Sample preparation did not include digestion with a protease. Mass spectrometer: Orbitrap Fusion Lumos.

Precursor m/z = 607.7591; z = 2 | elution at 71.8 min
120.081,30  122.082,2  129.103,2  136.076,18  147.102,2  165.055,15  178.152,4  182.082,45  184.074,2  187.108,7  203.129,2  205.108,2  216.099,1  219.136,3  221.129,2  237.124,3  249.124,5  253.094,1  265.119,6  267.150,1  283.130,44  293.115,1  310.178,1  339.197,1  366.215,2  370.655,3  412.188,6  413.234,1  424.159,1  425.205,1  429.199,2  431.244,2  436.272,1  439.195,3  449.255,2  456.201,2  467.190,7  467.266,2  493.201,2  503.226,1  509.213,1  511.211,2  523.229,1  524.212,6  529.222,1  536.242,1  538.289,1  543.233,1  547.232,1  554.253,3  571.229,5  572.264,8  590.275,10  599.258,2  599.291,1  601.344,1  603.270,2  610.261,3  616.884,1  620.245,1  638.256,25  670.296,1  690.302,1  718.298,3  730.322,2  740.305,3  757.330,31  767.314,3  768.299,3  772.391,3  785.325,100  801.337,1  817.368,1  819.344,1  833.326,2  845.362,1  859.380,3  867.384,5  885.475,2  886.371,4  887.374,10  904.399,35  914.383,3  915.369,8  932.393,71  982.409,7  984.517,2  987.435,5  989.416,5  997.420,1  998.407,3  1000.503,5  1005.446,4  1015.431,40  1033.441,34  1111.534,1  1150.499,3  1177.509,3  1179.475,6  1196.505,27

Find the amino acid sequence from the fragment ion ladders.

The precursor, m/z 607.7591 with charge state 2+, has neutral mass 1213.504 Da.

b series (read from the N-terminus; start 1.007, a proton):
b 467.190: +466.183 = an open gap
b 524.212: +57.022 = G
b 638.256: +114.044 = N
b 785.325: +147.069 = F
b 932.393: +147.068 = F
b 1033.441: +101.048 = T
Delta (MH+ - H2O - last b): 163.06 = Y

What the steps support is [gap 466.183]GNFFTY; they leave the rest open.

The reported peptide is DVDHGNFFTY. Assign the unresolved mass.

Gap 466.183 -> DVDH (466.181)
Its calculated mass is 1213.504 Da, and the precursor gives 1213.504.

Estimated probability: 0.99
Peaks accounted for: {"F immonium": 120.081, "Y immonium": 136.076, "y1": 182.082, "a2": 187.108, "internal FT-CO": 221.129, "internal FT": 249.124, "internal DH": 253.094, "y2-H2O": 265.119, "y2": 283.130, "y3-H2O": 412.188, "internal DHGN": 424.159, "a4": 439.195, "internal HGNF": 456.201, "b4": 467.190, "b5": 524.212, "a6": 610.261, "b6-H2O": 620.245, "b6": 638.256, "y6-H2O": 730.322, "a7": 757.330, "b7-H2O": 767.314, "b7-NH3": 768.299, "b7": 785.325, "y7-H2O": 867.384, "a8": 904.399, "b8-H2O": 914.383, "b8-NH3": 915.369, "b8": 932.393, "y8-H2O": 982.409, "a9": 1005.446, "b9-H2O": 1015.431, "b9": 1033.441}